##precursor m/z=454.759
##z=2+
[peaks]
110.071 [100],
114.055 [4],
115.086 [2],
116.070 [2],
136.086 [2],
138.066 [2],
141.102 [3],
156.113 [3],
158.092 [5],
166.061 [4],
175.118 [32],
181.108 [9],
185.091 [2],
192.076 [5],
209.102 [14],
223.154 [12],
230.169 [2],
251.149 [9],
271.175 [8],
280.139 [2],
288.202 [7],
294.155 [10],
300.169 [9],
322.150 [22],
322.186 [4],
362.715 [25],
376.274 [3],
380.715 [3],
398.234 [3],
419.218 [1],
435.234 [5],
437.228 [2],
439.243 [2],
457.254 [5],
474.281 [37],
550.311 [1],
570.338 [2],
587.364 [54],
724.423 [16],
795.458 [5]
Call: (+42.01)-AAHLWLR
Reliability: 0.99
Also possible: nothing close
Elemental formula: C43H65N13O9 | Monoisotopic mass: 907.5028 Da | Intensity explained: 92% | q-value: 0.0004 | Protein: Saccharopine dehydrogenase [NAD(+), L-lysine-forming] (NEMVEDRAFT_v1g165768, A7S2W5) | Protein's organism: Nematostella vectensis | Precursor neutral mass: 907.503 Da
Matched peaks: imm. H 110.071; b1 114.055; y1-17 158.092; y1 175.118; internal-AH-28 181.108; b2 185.091; internal-AH 209.102; internal-HL-28 223.154; internal-HL 251.149; y2-17 271.175; y2 288.202; a3 294.155; internal-LW 300.169; b3 322.150; internal-AHL 322.186; y5^2 362.715; y6^2 398.234; b4 435.234; internal-HLW 437.228; y3-17 457.254; y3 474.281; internal-HLWL 550.311; y4-17 570.338; y4 587.364; y5 724.423; y6 795.458

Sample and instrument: The sample comes from Nematostella vectensis. The proteins underwent trypsin digestion. MS instrument: Q Exactive.